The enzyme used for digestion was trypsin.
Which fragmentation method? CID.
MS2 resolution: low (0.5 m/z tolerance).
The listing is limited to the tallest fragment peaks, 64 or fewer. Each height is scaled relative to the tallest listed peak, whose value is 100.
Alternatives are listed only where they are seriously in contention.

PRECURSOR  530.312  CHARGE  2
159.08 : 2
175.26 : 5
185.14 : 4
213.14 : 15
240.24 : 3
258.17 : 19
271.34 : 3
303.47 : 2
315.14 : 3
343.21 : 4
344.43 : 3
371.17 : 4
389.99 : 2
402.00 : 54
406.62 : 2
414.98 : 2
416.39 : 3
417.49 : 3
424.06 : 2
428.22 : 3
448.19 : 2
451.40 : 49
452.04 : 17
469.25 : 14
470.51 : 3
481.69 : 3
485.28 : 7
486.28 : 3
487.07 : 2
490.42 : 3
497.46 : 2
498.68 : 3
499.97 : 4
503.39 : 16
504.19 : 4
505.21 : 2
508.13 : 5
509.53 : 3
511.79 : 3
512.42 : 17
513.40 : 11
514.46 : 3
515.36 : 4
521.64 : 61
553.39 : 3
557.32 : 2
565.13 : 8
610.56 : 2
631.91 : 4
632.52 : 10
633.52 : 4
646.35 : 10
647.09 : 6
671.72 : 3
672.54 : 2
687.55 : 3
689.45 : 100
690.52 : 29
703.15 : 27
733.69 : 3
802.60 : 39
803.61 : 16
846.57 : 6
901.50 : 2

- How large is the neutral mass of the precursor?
  Take the m/z, subtract 1.00728, multiply what remains by 2, and you get 1058.609 Da.

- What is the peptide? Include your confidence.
  SAVIGESLKR
Est. probability: 99%

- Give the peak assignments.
  159.08 is b2 | 175.26 is y1 | 240.24 is b3-H2O | 258.17 is b3 | 402.00 is y7^2 | 416.39 is y3 | 451.40 is y8^2 | 503.39 is y4 | 521.64 is prec-H2O^2 | 557.32 is b6 | 632.52 is y5 | 633.52 is y5 isotope | 689.45 is y6 | 690.52 is y6 isotope | 802.60 is y7 | 803.61 is y7 isotope

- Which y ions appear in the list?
  y1, y3, y4, y5, y6, y7 and y8.

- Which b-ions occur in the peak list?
  b2, b3 and b6.